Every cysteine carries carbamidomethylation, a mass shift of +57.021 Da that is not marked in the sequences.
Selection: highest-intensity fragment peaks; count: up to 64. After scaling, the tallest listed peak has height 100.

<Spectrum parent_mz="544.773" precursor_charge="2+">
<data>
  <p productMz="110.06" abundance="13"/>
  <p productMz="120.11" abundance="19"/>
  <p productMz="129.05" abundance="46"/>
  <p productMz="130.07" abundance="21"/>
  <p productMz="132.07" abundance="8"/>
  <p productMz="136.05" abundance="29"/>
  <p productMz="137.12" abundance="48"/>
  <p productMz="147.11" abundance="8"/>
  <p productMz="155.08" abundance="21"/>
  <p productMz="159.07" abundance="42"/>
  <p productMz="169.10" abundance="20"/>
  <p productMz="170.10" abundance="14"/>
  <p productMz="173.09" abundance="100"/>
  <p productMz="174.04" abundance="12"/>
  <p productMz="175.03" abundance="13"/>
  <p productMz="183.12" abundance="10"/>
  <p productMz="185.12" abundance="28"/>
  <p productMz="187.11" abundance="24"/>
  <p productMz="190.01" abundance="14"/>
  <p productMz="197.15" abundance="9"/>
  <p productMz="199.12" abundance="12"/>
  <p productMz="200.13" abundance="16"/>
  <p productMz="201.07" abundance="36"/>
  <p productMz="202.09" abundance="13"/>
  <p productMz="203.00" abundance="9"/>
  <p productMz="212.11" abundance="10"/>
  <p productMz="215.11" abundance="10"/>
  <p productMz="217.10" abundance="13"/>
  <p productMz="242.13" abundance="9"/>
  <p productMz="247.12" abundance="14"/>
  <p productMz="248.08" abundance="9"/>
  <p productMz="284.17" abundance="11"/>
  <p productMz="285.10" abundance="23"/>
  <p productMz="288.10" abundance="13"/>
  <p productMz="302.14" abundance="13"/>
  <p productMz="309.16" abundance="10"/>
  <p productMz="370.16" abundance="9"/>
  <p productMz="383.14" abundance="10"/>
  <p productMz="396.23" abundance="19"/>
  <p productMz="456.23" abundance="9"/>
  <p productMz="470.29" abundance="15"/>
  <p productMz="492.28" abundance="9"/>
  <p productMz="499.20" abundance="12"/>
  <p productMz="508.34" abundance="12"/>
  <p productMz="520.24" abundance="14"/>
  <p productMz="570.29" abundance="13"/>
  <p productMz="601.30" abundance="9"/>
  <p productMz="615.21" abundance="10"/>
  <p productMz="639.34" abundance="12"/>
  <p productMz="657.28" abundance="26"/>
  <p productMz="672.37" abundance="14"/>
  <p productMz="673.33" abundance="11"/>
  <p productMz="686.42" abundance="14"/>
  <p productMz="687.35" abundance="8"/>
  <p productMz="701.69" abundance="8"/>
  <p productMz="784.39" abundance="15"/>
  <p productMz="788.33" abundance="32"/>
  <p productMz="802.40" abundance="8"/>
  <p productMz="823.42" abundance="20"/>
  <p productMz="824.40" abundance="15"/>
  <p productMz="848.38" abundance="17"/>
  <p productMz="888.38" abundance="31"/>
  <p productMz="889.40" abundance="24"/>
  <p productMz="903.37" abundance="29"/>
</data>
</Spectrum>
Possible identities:
  SLSEAMSVEK(+8.01) (confidence 99%)
Modified residues: a heavy SILAC label on K10
Backbone bonds with an ion: 8 of 9
Precursor neutral mass: 1087.531 Da
Stretches of unproven order: S1-L2
Fragment annotation: y1-H2O 137.12; y1 155.08; a2 173.09; b2-H2O 183.12; b2 201.07; y2 284.17; b3 288.10; y3 383.14; y4 470.29; y5 601.30; y6 672.37; y8 888.38

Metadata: The origin of the sample is Homo sapiens. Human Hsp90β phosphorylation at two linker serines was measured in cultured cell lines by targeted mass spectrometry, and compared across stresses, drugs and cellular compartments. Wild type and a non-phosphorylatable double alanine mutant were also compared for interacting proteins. The data come from Orbitrap Fusion. Low-resolution MS/MS; allow 0.5 m/z on fragment masses.